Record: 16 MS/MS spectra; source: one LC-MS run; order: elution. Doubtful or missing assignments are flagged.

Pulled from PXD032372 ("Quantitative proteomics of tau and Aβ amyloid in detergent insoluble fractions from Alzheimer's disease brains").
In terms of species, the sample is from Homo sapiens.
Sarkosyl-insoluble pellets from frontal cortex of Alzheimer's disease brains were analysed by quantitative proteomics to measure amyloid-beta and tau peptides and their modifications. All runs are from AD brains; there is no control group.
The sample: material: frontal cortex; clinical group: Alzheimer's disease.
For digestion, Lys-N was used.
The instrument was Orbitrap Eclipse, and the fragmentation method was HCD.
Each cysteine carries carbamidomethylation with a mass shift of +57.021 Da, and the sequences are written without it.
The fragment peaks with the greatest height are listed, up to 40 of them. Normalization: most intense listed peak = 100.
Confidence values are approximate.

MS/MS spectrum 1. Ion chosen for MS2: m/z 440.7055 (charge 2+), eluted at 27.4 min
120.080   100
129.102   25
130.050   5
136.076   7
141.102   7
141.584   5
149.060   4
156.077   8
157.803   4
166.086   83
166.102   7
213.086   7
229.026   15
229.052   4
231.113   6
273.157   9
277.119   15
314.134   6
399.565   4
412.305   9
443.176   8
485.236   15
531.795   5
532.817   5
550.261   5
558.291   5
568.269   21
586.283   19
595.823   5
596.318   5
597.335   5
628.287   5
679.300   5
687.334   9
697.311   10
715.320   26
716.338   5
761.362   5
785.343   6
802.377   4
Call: KQAEEEF
Match probability: 55%
Interpreted peaks:
mz,ion
120.080,F immonium
166.086,y1
715.320,b6
568.269,b5-H2O
586.283,b5
277.119,y2-H2O
697.311,b6-H2O
687.334,a6
558.291,a5

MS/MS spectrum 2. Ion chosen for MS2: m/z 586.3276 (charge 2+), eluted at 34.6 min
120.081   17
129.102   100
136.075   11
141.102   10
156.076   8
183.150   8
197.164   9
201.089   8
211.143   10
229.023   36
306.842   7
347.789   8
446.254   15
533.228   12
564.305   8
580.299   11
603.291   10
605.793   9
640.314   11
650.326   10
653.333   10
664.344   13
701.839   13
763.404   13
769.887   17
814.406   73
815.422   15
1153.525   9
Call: none found

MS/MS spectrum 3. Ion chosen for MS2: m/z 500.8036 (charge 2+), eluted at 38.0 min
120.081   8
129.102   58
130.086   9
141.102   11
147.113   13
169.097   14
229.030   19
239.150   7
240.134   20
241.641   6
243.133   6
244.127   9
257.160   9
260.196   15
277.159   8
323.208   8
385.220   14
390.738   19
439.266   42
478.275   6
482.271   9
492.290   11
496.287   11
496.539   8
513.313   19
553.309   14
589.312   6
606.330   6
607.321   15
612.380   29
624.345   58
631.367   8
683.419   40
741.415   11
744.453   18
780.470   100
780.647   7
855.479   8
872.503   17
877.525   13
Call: KQLELEIK
Match probability: 80%
Alternative assignments: KQLIEEKI - 15%
Interpreted peaks for the leading candidate:
mz,ion
129.102,y1-H2O
612.380,b5
240.134,b2-NH3
744.453,y6
872.503,y7
260.196,y2
147.113,y1
741.415,b6
492.290,p-NH3++
130.086,y1-NH3
257.160,b2
855.479,y7-NH3
631.367,y5
239.150,b2-H2O
Another precursor seems to contribute: KQQPAAPPAVVRAPA/3 at m/z 500.96, with b3 385.220, b4 482.271, y5 513.313, b5 553.309, b6 624.345, y7 683.419, y8 780.470, y9 877.525

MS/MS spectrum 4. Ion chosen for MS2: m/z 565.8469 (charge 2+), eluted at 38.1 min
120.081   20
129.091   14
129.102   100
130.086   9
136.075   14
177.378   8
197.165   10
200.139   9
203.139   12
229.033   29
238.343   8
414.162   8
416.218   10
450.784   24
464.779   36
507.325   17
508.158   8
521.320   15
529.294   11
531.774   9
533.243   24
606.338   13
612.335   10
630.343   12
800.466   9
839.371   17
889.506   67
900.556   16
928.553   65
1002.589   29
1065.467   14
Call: KITGRLTSAIA
Match probability: 90%
Modifications: none
Formula: C49H91N15O15
Theoretical neutral mass: 1129.6819 Da
Precursor error: -2.4 ppm
Intensity explained: 37%
Stretches of unproven order: T3-A9
Interpreted peaks:
mz,ion
889.506,y9
928.553,b9
464.779,b9++
1002.589,y10
900.556,a9
521.320,b10++
203.139,y2
Another precursor seems to contribute: KADTLTPEECQQFK/3 at m/z 565.61, with b2 200.139, b5 529.294, b6 630.343, y6 839.371, y8 1065.467

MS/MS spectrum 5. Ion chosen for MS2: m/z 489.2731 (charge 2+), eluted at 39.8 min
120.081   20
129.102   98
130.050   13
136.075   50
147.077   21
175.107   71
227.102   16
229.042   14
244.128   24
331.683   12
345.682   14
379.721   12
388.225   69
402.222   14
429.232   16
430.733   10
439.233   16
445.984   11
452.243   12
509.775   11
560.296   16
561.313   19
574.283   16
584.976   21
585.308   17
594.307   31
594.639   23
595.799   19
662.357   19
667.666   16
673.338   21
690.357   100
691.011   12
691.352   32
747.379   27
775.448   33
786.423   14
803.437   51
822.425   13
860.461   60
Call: KRFEELGV
Match probability: 60%
Interpreted peaks:
mz,ion
690.357,b5
175.107,y2
860.461,b7
803.437,b6
775.448,a6
120.081,F immonium
561.313,b4
662.357,a5
345.682,b5++
402.222,b6++
430.733,b7++

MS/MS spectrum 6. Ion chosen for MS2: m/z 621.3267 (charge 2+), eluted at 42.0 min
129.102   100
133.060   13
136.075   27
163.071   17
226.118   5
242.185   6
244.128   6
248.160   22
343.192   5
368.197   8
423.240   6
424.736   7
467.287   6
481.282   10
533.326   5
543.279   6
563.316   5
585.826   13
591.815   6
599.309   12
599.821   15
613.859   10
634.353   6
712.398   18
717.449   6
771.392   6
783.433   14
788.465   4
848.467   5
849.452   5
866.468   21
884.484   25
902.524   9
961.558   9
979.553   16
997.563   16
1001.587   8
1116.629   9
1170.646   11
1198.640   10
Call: KLDQGGAPLAGTN
Match probability: 50%
Interpreted peaks:
mz,ion
133.060,y1
599.309,b6
242.185,b2

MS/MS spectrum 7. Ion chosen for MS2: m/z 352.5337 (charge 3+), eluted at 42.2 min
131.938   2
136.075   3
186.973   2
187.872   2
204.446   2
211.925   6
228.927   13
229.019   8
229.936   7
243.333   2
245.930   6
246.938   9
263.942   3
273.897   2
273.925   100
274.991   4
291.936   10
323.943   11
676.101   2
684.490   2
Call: not identified

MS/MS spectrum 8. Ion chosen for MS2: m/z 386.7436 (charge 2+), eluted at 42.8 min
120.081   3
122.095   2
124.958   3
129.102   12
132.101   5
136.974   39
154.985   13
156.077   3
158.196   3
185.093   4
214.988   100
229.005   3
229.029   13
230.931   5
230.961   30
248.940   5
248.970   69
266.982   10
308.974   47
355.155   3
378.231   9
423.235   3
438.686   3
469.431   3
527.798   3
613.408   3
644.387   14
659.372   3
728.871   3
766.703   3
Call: not identified

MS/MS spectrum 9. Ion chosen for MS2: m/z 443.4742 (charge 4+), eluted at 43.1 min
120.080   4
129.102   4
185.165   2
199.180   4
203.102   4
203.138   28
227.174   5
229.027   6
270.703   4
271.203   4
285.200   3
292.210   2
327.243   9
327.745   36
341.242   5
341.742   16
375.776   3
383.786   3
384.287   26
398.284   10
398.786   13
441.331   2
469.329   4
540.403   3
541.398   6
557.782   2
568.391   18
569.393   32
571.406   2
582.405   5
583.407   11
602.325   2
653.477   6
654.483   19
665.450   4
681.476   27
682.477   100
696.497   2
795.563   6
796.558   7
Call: unknown

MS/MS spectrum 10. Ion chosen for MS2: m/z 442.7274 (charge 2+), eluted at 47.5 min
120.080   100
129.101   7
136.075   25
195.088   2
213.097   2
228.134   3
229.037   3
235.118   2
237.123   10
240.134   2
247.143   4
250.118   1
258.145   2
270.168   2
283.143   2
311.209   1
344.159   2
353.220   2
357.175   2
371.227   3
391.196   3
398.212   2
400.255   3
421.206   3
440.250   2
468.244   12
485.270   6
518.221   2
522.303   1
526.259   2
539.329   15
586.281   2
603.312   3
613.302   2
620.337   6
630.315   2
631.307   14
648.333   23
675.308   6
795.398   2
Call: KELNYFA
Match probability: 90%
Modifications: none
Formula: C42H61N9O12
Theoretical neutral mass: 883.4440 Da
Precursor error: -4.2 ppm
Intensity explained: 75%
Stretches of unproven order: K1-E2
Interpreted peaks:
mz,ion
120.080,F immonium
136.075,Y immonium
648.333,b5
631.307,b5-NH3
468.244,b4-NH3
237.123,y2
485.270,b4
620.337,a5
371.227,b3
228.134,int(LN)
391.196,int(LNY)
240.134,b2-H2O
258.145,b2
353.220,b3-H2O
795.398,b6
357.175,int(ELN)

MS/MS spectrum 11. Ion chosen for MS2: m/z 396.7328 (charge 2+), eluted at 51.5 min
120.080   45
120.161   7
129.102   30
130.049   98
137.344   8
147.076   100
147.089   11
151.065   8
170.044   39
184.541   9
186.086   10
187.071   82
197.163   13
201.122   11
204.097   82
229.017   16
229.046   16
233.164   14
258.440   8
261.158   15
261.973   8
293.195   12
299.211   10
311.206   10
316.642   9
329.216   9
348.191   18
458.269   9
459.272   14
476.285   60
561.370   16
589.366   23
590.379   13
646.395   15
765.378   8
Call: KSLFLGQ
Match probability: 85%
Modifications: none
Formula: C37H61N9O10
Theoretical neutral mass: 791.4541 Da
Precursor error: -3.9 ppm
Intensity explained: 72%
Stretches of unproven order: K1-L3
Interpreted peaks:
mz,ion
147.076,y1
130.049,y1-NH3
204.097,y2
187.071,y2-NH3
476.285,b4
120.080,F immonium
589.366,b5
348.191,int(SLF)
561.370,a5
261.158,int(LF)
646.395,b6
233.164,int(LF-CO)
201.122,int(SL)
186.086,y2-H2O
311.206,b3-H2O
329.216,b3
458.269,b4-H2O

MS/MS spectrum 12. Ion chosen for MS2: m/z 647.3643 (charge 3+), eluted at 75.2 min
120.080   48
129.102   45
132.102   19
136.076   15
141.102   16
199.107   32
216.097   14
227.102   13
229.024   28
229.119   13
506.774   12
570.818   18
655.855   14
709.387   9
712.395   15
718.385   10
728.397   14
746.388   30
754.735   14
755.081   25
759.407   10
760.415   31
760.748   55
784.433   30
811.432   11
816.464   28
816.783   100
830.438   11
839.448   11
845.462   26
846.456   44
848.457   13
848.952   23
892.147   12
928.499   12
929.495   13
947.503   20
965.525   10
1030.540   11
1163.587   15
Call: KEELPRAVGTQTLSGAGLL
Match probability: 90%
Modifications: none
Formula: C84H146N24O28
Theoretical neutral mass: 1939.0738 Da
Precursor error: -1.4 ppm
Intensity explained: 15%
Stretches of unproven order: K1-T12, S14-G15, A16-G17
Interpreted peaks:
mz,ion
784.433,b15++
848.952,b17++ 13C
132.102,y1
712.395,b13++
655.855,b12++
848.457,b17++
811.432,b16-NH3++
839.448,b17-H2O++

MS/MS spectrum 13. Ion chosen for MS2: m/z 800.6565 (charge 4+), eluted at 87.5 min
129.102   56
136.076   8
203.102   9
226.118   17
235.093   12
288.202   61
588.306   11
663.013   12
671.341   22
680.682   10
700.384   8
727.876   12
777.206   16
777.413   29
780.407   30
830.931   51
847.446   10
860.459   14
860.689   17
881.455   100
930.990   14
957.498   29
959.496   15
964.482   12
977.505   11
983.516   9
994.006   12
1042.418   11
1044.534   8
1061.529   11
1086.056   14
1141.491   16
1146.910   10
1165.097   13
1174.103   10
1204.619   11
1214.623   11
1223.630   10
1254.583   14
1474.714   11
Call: unassigned

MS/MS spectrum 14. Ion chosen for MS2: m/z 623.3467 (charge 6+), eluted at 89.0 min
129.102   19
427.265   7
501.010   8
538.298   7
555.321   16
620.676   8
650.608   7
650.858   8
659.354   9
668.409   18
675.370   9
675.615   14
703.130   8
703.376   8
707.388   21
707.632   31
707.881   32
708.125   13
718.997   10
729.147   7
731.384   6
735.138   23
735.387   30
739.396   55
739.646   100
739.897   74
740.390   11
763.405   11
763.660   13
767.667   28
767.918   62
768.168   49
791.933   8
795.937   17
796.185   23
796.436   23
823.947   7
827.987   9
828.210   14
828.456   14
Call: KQAVQILQQVTVRLEERIRQASSQPRREYQP
Match probability: 60%
Interpreted peaks:
mz,ion
668.409,b6
555.321,b5
427.265,b4
538.298,b5-NH3

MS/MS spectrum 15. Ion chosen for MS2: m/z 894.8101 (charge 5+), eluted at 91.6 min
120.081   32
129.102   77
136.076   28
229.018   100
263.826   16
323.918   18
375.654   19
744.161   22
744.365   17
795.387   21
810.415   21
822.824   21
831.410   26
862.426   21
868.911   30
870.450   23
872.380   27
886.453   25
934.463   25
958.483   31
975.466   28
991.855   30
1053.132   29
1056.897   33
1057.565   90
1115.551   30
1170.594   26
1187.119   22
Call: none found

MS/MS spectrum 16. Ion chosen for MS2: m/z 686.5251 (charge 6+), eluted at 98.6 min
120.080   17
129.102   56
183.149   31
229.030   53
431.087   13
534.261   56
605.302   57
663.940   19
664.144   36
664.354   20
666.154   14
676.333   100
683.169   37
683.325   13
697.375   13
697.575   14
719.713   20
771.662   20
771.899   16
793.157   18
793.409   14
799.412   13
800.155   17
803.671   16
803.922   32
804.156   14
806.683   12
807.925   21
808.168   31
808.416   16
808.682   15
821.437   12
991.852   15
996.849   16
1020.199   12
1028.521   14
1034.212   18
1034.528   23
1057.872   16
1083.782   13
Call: no peptide assigned